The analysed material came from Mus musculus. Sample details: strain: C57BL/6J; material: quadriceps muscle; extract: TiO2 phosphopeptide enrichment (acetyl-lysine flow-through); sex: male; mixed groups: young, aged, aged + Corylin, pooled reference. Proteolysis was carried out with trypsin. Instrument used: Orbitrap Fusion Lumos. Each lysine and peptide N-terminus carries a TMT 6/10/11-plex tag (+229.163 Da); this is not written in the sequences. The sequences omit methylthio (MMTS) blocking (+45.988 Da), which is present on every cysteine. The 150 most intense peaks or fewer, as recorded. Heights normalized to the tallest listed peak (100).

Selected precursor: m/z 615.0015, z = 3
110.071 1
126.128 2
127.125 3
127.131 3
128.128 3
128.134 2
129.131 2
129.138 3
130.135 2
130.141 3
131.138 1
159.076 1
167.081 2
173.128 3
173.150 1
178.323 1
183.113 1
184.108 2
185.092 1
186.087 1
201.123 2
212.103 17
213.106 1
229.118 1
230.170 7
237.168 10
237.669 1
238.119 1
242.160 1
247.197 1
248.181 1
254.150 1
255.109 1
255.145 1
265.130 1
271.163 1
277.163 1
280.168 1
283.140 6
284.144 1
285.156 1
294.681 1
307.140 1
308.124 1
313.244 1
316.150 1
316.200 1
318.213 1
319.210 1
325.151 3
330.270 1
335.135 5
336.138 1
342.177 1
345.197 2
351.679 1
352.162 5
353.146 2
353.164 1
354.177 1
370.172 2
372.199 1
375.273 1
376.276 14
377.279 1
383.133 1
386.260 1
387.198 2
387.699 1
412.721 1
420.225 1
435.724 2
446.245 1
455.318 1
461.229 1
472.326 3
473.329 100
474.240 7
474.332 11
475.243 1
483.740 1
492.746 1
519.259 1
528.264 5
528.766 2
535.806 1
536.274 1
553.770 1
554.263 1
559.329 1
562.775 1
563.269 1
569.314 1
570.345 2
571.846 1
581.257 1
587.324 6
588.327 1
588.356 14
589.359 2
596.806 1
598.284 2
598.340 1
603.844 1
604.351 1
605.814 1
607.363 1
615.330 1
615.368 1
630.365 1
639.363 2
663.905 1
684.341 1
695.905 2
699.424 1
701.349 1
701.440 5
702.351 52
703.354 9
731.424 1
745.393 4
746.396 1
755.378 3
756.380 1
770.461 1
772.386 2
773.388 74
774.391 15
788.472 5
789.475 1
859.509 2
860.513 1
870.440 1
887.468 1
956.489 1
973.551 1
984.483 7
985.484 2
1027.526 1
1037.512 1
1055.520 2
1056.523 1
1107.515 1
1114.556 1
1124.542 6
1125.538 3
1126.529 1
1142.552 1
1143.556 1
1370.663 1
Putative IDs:
1. DEIDAPNASLDPK (99%)
Elemental formula: C74[13C]8H133N17[15N]2O28; Explained intensity: 85%; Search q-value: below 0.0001; Protein match: Titin (Ttn, A2ASS6); Species: Mus musculus
Annotation: y2 473.33, b5 773.39, b4 702.35, int(PN) 212.10, b5+i 774.39, y3 588.36, y1 376.28, y2+i 474.33, y2(2+) 237.17, b4+i 703.35, b7 984.48, b2 474.24, cleaved tag 230.17, b3 587.32, b9-H2O 1124.54, int(APN) 283.14, y5 788.47, y4 701.44, a5 745.39, tag reporter 127.13, tag reporter 127.13, tag reporter 128.13, int(SL-CO) 173.13, tag reporter 130.14, tag reporter 129.14, b5-H2O 755.38, b9-H2O+i 1125.54, b8 1055.52, tag reporter 128.13, b7+i 985.48, b1 345.20, tag reporter 129.13, tag reporter 126.13, y3+i 589.36, tag reporter 130.14, int(PN-CO) 184.11, y6 859.51, int(SL) 201.12, y3-H2O 570.35, int(PNASLD) 598.28, int(PNAS) 370.17, b9 1142.55, tag reporter 131.14, int(SLD) 316.15, a3 559.33, a7 956.49, a2 446.25, int(ID) 229.12, y1+i 377.28, y5+i 789.48, y2(2+)+i 237.67, b4-H2O 684.34, a8 1027.53, int(PN)+i 213.11, b8+i 1056.52, a5+i 746.40, y7 973.55, y3(2+) 294.68, b3+i 588.33, b6 870.44, int(AS) 159.08, b2+i 475.24, y2-H2O 455.32, b3-H2O 569.31, b9+i 1143.56, b11 1370.66, y8(2+) 535.81, b5-H2O+i 756.38, int(SL-H2O) 183.11, y5-H2O 770.46, y6+i 860.51, int(APNA) 354.18, int(NA) 186.09, int(APN)+i 284.14, a9 1114.56, b8-H2O 1037.51